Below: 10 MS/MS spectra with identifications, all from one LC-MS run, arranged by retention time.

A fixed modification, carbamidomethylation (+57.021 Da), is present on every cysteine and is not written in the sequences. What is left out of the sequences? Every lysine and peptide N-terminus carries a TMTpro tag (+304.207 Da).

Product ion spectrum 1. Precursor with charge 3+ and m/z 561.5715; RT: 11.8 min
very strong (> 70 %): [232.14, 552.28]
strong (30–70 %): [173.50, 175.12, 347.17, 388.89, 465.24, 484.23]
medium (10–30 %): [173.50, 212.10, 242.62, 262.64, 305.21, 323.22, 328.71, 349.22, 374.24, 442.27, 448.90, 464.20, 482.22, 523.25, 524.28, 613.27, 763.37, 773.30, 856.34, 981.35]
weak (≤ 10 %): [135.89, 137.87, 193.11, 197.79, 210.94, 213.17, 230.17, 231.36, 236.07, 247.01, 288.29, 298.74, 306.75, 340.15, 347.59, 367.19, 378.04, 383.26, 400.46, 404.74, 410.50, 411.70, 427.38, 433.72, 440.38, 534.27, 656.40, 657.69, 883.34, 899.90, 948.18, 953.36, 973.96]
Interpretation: CSPNM[+15.9949]CEHDGR [very strong]
Modifications: oxidation on M5 | Calculated mass: 1681.6932 Da | Precursor mass error: -0.3 ppm | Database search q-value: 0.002
Peak identities:
  175.12 y1
  232.14 y2
  347.17 y3
  484.23 y4
  242.62 y4^2
  613.27 y5
  773.30 y6
  465.24 b1
  552.28 b2
  763.37 b4
  856.34 y7-CH4SO
  534.27 b2-H2O
  524.28 a2
  212.10 PN internal
  305.21 cleaved tag

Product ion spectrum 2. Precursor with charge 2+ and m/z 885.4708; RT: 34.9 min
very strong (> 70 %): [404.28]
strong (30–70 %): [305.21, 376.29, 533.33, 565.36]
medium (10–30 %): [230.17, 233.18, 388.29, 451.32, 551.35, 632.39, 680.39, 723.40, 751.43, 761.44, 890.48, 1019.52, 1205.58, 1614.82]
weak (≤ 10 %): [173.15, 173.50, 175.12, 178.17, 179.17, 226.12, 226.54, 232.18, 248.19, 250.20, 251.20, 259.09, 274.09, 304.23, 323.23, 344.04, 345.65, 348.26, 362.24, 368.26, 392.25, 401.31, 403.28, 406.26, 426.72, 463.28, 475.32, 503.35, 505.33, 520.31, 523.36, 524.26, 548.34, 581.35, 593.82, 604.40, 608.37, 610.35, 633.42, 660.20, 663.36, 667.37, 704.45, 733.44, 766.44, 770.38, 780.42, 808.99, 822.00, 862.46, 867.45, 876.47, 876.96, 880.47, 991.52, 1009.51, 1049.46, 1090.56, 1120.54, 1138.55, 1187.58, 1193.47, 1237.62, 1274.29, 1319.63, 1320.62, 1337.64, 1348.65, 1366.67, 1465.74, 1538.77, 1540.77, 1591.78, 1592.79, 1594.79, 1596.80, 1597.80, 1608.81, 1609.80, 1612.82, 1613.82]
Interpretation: VEVEEEADNK [very strong]
Modifications: only the fixed ones | Calculated mass: 1768.9340 Da | Precursor mass error: -3.9 ppm | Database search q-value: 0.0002
Peak identities:
  451.32 y1
  565.36 y2
  680.39 y3
  751.43 y4
  880.47 y5
  1009.51 y6
  1138.55 y7
  1237.62 y8
  1366.67 y9
  404.28 b1
  533.33 b2
  632.39 b3
  761.44 b4
  890.48 b5
  1019.52 b6
  1090.56 b7
  1205.58 b8
  1319.63 b9
  548.34 y2-NH3
  663.36 y3-NH3
  862.46 y5-H2O
  1120.54 y7-H2O
  1348.65 y9-H2O
  1187.58 b8-H2O
  376.29 a1
  505.33 a2
  604.40 a3
  733.44 a4
  991.52 a6
  876.47 precursor-H2O^2
  876.96 precursor-NH3^2
  259.09 EE internal
  305.21 cleaved tag

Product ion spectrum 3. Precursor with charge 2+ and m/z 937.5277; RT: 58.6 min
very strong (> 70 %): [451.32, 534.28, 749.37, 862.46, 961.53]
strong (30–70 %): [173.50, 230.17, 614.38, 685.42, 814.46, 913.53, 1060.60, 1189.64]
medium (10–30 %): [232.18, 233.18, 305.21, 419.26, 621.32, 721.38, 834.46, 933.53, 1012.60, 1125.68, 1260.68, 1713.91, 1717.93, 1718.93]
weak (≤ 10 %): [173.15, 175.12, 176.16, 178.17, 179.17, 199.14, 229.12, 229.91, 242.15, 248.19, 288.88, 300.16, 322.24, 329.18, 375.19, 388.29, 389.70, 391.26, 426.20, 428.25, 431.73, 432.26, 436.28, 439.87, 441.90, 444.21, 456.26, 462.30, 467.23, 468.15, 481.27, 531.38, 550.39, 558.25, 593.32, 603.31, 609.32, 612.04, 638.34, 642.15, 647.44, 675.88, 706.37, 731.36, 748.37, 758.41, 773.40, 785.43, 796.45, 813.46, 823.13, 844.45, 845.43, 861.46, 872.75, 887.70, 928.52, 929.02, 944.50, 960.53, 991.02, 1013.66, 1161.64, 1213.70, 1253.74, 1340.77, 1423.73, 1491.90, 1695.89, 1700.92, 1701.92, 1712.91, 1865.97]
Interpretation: NDSQLVVEAYK [very strong]
Modifications: only the fixed ones | Calculated mass: 1873.0442 Da | Precursor mass error: -1.8 ppm | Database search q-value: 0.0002
Peak identities:
  451.32 y1
  614.38 y2
  685.42 y3
  814.46 y4
  913.53 y5
  1012.60 y6
  1125.68 y7
  1253.74 y8
  1340.77 y9
  419.26 b1
  534.28 b2
  621.32 b3
  749.37 b4
  862.46 b5
  961.53 b6
  1060.60 b7
  1189.64 b8
  1260.68 b9
  1423.73 b10
  796.45 y4-H2O
  603.31 b3-H2O
  731.36 b4-H2O
  844.45 b5-H2O
  845.43 b5-NH3
  944.50 b6-NH3
  391.26 a1
  593.32 a3
  721.38 a4
  834.46 a5
  933.53 a6
  1161.64 a8
  928.52 precursor-H2O^2
  929.02 precursor-NH3^2
  199.14 VV internal
  229.12 VE internal
  242.15 QL internal
  300.16 VEA internal
  329.18 SQL internal
  428.25 SQLV internal
  444.21 DSQL internal
  305.21 cleaved tag

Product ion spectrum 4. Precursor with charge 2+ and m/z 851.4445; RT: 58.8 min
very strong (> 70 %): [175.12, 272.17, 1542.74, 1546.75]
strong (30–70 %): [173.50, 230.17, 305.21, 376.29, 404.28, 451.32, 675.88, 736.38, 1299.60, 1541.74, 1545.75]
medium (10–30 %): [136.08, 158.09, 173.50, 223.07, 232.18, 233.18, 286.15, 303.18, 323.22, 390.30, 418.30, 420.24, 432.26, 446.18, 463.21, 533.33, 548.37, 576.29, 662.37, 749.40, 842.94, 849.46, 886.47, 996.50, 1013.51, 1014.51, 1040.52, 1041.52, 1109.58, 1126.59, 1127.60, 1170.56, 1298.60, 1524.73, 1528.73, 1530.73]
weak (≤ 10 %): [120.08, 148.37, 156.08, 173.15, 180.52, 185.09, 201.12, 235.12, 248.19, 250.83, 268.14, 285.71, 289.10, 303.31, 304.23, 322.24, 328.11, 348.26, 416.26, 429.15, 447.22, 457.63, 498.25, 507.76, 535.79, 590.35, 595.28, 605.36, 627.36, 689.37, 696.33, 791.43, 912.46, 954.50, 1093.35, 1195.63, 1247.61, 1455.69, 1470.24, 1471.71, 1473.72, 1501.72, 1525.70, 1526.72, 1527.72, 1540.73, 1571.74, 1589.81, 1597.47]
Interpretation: VEESYTLLCQR [very strong]
Modifications: only the fixed ones | Calculated mass: 1700.8728 Da | Precursor mass error: +1.0 ppm | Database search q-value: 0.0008
Peak identities:
  175.12 y1
  303.18 y2
  463.21 y3
  576.29 y4
  689.37 y5
  1040.52 y8
  1298.60 y10
  404.28 b1
  533.33 b2
  662.37 b3
  749.40 b4
  912.46 b5
  1013.51 b6
  1126.59 b7
  158.09 y1-NH3
  286.15 y2-NH3
  446.18 y3-NH3
  376.29 a1
  842.94 precursor-NH3^2
  136.08 imm(Y)
  305.21 cleaved tag
  1041.52 y8 13C
  1127.60 b7 13C

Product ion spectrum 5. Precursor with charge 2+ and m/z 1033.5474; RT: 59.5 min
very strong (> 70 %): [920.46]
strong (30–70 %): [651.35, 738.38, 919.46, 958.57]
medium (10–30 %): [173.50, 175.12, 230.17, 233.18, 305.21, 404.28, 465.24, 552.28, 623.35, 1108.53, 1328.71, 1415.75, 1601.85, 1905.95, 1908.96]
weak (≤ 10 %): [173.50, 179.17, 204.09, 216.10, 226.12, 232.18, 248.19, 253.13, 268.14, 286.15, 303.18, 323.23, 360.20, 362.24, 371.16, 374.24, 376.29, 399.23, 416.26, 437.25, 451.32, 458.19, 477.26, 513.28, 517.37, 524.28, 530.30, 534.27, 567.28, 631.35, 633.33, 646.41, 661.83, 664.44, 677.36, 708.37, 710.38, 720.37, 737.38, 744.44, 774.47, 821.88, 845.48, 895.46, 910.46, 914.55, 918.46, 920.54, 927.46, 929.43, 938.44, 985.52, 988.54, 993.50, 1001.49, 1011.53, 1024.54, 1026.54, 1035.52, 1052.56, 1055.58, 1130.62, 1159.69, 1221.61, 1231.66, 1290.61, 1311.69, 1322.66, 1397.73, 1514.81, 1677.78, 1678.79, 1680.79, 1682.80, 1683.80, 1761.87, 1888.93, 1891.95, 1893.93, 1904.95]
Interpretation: CSVSPTGDLTITNIQR [very strong]
Modifications: only the fixed ones | Calculated mass: 2065.0798 Da | Precursor mass error: +0.2 ppm | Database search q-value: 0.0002
Peak identities:
  175.12 y1
  303.18 y2
  416.26 y3
  530.30 y4
  631.35 y5
  744.44 y6
  845.48 y7
  958.57 y8
  1130.62 y10
  1231.66 y11
  1328.71 y12
  1415.75 y13
  1514.81 y14
  1601.85 y15
  465.24 b1
  552.28 b2
  651.35 b3
  738.38 b4
  993.50 b7
  1108.53 b8
  1221.61 b9
  1322.66 b10
  286.15 y2-NH3
  399.23 y3-NH3
  513.28 y4-NH3
  1055.58 y9-H2O
  1311.69 y12-NH3
  1397.73 y13-H2O
  534.27 b2-H2O
  633.33 b3-H2O
  720.37 b4-H2O
  918.46 b6-H2O
  437.25 a1
  524.28 a2
  623.35 a3
  710.38 a4
  1024.54 precursor-H2O^2
  216.10 TN internal
  371.16 PTGD internal
  305.21 cleaved tag

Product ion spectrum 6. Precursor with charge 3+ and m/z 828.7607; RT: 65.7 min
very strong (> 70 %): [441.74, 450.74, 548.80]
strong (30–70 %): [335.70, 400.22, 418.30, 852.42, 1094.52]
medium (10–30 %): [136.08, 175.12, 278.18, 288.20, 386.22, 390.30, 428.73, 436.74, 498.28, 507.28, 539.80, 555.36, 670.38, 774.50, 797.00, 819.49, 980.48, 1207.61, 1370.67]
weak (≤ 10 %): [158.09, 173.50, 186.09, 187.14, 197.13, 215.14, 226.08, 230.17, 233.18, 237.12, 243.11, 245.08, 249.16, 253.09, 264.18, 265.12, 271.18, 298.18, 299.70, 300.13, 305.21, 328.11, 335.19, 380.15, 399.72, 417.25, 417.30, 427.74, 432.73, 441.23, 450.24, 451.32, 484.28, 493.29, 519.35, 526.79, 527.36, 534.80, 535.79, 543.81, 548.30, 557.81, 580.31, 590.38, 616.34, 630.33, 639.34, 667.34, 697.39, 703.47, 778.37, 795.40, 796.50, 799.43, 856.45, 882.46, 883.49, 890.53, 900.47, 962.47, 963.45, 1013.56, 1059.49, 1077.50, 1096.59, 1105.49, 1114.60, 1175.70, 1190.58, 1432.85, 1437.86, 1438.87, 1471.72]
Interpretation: LHDETLTYLNQGQSYEIR [very strong]
Modifications: only the fixed ones | Calculated mass: 2483.2617 Da | Precursor mass error: -0.6 ppm | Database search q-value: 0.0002
Peak identities:
  175.12 y1
  288.20 y2
  417.25 y3
  580.31 y4
  667.34 y5
  795.40 y6
  852.42 y7
  980.48 y8
  1094.52 y9
  1207.61 y10
  1370.67 y11
  1471.72 y12
  418.30 b1
  555.36 b2
  278.18 b2^2
  670.38 b3
  335.70 b3^2
  799.43 b4
  400.22 b4^2
  900.47 b5
  450.74 b5^2
  1013.56 b6
  507.28 b6^2
  1114.60 b7
  557.81 b7^2
  639.34 b8^2
  158.09 y1-NH3
  271.18 y2-NH3
  778.37 y6-NH3
  962.47 y8-H2O
  963.45 y8-NH3
  1077.50 y9-NH3
  1190.58 y10-NH3
  882.46 b5-H2O
  441.74 b5-H2O^2
  498.28 b6-H2O^2
  1096.59 b7-H2O
  548.80 b7-H2O^2
  630.33 b8-H2O^2
  390.30 a1
  527.36 a2
  186.09 QG internal
  187.14 TL-CO internal
  197.13 TL-H2O internal
  215.14 TL internal
  237.12 TY-CO internal
  243.11 NQ internal
  245.08 DE internal
  253.09 HD internal
  265.12 TY internal
  300.13 NQG internal
  380.15 SYE internal
  136.08 imm(Y)
  305.21 cleaved tag

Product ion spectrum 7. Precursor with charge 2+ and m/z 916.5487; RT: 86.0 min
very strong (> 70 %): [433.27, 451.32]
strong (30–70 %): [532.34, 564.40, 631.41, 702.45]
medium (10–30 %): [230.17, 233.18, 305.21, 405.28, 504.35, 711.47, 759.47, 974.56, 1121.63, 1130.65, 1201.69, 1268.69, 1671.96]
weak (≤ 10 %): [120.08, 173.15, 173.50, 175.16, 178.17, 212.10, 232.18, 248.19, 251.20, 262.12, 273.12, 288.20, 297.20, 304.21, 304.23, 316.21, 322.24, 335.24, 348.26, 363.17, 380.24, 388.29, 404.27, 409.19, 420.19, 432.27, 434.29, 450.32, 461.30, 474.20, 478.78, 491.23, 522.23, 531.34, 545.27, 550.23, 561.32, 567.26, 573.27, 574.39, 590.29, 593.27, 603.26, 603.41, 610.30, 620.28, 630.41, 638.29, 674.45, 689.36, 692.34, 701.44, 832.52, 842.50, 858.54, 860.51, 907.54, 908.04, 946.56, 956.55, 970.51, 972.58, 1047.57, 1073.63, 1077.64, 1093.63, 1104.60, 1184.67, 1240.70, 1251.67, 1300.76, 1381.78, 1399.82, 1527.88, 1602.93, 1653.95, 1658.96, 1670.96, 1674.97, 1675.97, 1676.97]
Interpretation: QVVAGTNFFIK [very strong]
Modifications: only the fixed ones | Calculated mass: 1831.0853 Da | Precursor mass error: -1.3 ppm | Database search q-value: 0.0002
Peak identities:
  451.32 y1
  564.40 y2
  711.47 y3
  858.54 y4
  972.58 y5
  1073.63 y6
  1130.65 y7
  1201.69 y8
  1300.76 y9
  1399.82 y10
  433.27 b1
  532.34 b2
  631.41 b3
  702.45 b4
  759.47 b5
  860.51 b6
  974.56 b7
  1121.63 b8
  1268.69 b9
  1381.78 b10
  434.29 y1-NH3
  1184.67 y8-NH3
  842.50 b6-H2O
  956.55 b7-H2O
  1104.60 b8-NH3
  1251.67 b9-NH3
  405.28 a1
  504.35 a2
  603.41 a3
  674.45 a4
  832.52 a6
  946.56 a7
  1093.63 a8
  1240.70 a9
  907.54 precursor-H2O^2
  908.04 precursor-NH3^2
  262.12 NF internal
  273.12 GTN internal
  363.17 TNF internal
  409.19 NFF internal
  420.19 GTNF internal
  120.08 imm(F)
  305.21 cleaved tag

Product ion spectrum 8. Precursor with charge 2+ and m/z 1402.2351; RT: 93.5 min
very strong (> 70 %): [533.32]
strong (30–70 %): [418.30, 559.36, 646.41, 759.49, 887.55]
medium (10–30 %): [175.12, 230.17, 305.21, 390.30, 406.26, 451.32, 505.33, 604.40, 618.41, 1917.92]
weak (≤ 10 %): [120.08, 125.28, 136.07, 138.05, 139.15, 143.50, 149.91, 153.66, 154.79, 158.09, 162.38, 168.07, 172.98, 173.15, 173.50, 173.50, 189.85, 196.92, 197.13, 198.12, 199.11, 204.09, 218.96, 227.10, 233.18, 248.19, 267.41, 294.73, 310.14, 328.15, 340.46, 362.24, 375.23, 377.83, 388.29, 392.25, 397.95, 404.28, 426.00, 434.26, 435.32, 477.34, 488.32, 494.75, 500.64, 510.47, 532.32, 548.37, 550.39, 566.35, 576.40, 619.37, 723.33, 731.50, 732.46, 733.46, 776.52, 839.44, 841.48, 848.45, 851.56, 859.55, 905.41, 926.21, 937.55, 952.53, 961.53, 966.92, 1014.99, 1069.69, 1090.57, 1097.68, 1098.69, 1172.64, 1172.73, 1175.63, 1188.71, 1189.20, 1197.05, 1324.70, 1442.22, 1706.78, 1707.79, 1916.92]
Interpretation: LDIIQPLPETCEEISSDALTVR [very strong]
Modifications: only the fixed ones | Calculated mass: 2802.4646 Da | Precursor mass error: -3.2 ppm | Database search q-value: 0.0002
Peak identities:
  175.12 y1
  375.23 y3
  488.32 y4
  559.36 y5
  848.45 y8
  961.53 y9
  1090.57 y10
  1706.78 y15
  1916.92 y17
  418.30 b1
  533.32 b2
  646.41 b3
  759.49 b4
  887.55 b5
  1097.68 b7
  158.09 y1-NH3
  390.30 a1
  505.33 a2
  618.41 a3
  731.50 a4
  859.55 a5
  1069.69 a7
  199.11 PE-CO internal
  227.10 PE internal
  310.14 PET-H2O internal
  328.15 PET internal
  305.21 cleaved tag
  1098.69 b7 13C
  1707.79 y15 13C

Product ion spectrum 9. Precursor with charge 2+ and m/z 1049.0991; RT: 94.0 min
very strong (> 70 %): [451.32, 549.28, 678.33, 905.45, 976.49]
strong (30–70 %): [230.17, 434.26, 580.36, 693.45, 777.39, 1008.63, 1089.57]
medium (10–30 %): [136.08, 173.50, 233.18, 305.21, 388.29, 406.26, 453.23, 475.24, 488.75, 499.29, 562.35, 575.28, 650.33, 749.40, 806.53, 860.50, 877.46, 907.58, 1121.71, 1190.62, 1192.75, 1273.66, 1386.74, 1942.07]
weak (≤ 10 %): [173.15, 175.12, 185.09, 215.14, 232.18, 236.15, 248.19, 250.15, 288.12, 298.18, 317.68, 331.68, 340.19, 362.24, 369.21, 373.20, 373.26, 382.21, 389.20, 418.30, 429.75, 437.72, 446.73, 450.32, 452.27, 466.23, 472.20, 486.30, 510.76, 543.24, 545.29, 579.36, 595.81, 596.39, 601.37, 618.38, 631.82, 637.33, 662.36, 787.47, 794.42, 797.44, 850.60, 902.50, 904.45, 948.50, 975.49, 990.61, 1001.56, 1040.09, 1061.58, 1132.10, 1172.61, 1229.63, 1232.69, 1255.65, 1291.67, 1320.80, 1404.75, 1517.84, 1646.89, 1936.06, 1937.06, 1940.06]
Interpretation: EDEVQAITTLIEK [very strong]
Modifications: only the fixed ones | Calculated mass: 2096.1862 Da | Precursor mass error: -1.2 ppm | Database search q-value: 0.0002
Peak identities:
  451.32 y1
  580.36 y2
  693.45 y3
  806.53 y4
  907.58 y5
  1008.63 y6
  1121.71 y7
  1192.75 y8
  1320.80 y9
  434.26 b1
  549.28 b2
  678.33 b3
  777.39 b4
  905.45 b5
  976.49 b6
  1089.57 b7
  1190.62 b8
  1291.67 b9
  1404.75 b10
  1517.84 b11
  1646.89 b12
  562.35 y2-H2O
  990.61 y6-H2O
  1172.61 b8-H2O
  1273.66 b9-H2O
  1386.74 b10-H2O
  406.26 a1
  650.33 a3
  749.40 a4
  877.46 a5
  948.50 a6
  1061.58 a7
  1040.09 precursor-H2O^2
  215.14 IT internal
  472.20 DEVQ internal
  305.21 cleaved tag

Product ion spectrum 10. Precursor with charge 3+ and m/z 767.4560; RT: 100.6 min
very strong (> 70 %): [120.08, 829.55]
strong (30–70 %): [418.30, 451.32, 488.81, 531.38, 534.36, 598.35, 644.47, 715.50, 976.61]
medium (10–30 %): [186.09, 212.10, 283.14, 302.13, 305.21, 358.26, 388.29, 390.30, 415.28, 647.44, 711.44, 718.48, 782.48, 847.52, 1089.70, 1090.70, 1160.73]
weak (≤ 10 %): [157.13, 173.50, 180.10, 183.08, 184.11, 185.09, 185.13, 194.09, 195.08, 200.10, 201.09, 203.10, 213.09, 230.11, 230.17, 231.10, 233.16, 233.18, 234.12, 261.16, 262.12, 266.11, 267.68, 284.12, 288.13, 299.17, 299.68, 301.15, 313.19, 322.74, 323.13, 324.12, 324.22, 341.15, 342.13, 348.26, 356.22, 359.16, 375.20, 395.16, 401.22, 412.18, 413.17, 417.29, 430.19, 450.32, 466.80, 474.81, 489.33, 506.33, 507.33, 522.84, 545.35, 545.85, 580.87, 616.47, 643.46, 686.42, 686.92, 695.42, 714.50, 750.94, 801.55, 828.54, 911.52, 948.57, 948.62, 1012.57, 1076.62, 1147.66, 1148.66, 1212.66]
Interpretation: ILLANFLAQTEALM[+15.9949]K [very strong]
Modifications: oxidation on M14 | Calculated mass: 2299.3471 Da | Precursor mass error: -0.4 ppm | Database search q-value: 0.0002
Peak identities:
  451.32 y1
  598.35 y2
  299.68 y2^2
  711.44 y3
  356.22 y3^2
  782.48 y4
  911.52 y5
  1012.57 y6
  418.30 b1
  531.38 b2
  644.47 b3
  715.50 b4
  829.55 b5
  976.61 b6
  1089.70 b7
  1160.73 b8
  534.36 y2-CH4SO
  267.68 y2-CH4SO^2
  647.44 y3-CH4SO
  324.22 y3-CH4SO^2
  718.48 y4-CH4SO
  847.52 y5-CH4SO
  948.57 y6-CH4SO
  1076.62 y7-CH4SO
  1147.66 y8-CH4SO
  390.30 a1
  616.47 a3
  801.55 a5
  948.62 a6
  157.13 LA-CO internal
  183.08 EA-H2O internal
  185.13 LA internal
  186.09 AN internal
  200.10 AQ internal
  201.09 EA internal
  203.10 TE-CO internal
  212.10 QT-H2O internal
  213.09 TE-H2O internal
  230.11 QT internal
  231.10 TE internal
  233.16 FL-CO internal
  234.12 NF-CO internal
  261.16 FL internal
  262.12 NF internal
  283.14 AQT-H2O internal
  284.12 TEA-H2O internal
  299.17 LAN internal
  301.15 AQT internal
  302.13 TEA internal
  313.19 LAQ internal
  341.15 QTE-H2O internal
  359.16 QTE internal
  375.20 NFL internal
  430.19 AQTE internal
  120.08 imm(F)
  305.21 cleaved tag
  1090.70 b7 13C
  1148.66 y8-CH4SO 13C

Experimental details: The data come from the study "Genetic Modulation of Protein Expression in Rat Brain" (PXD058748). Source organism: Rattus norvegicus. Sample conditions: material: whole brain. Digestion of the proteins employed trypsin. Fragment spectra were generated by HCD and measured on Orbitrap Fusion.